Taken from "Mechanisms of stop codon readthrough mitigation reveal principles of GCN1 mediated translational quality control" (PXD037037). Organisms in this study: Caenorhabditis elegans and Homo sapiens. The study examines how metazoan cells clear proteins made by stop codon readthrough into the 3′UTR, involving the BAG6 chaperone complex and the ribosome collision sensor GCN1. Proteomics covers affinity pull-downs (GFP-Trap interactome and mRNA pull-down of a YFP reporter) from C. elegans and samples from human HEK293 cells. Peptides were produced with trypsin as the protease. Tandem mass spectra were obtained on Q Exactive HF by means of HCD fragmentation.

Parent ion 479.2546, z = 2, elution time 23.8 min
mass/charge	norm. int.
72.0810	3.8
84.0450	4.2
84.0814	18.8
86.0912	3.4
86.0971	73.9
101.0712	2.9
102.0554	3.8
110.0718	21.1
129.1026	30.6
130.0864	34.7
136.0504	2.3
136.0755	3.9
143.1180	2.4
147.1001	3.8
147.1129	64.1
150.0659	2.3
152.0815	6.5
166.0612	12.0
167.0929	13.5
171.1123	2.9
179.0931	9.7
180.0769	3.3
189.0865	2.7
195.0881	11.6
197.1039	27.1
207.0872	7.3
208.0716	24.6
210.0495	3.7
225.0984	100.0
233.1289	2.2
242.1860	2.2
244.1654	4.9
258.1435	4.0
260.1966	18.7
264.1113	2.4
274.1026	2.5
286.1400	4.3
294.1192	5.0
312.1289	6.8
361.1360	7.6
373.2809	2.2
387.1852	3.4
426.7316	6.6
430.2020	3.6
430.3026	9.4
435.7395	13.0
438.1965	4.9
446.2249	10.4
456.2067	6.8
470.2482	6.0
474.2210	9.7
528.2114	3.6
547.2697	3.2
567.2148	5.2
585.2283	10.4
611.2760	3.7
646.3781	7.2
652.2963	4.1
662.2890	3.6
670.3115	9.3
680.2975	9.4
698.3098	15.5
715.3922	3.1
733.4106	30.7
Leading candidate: SHSTDGLIK 99%
Precursor mass error: +2.0 ppm | Bonds covered: 7 of 8 | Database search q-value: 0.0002 | Protein: Probable citrate synthase, mitochondrial (cts-1, P34575)
Ion assignments: 84.0814 -> Imm-K-NH3, 86.0971 -> Imm-L/I, 110.0718 -> Imm-H, 129.1026 -> y1-H2O, 130.0864 -> y1-NH3, 143.1180 -> GL-CO internal, 147.1129 -> y1, 171.1123 -> GL internal, 189.0865 -> ST internal, 197.1039 -> a2, 207.0872 -> b2-H2O, 225.0984 -> b2, 242.1860 -> y2-H2O, 260.1966 -> y2, 274.1026 -> TDG internal, 286.1400 -> DGL internal, 294.1192 -> b3-H2O, 312.1289 -> b3, 361.1360 -> STDG internal, 373.2809 -> y3, 387.1852 -> TDGL internal, 426.7316 -> y8-H2O++, 430.3026 -> y4, 435.7395 -> y8++, 470.2482 -> precursor-H2O++, 528.2114 -> b5, 567.2148 -> b6-H2O, 585.2283 -> b6, 646.3781 -> y6, 670.3115 -> a7, 680.2975 -> b7-H2O, 698.3098 -> b7, 715.3922 -> y7-H2O, 733.4106 -> y7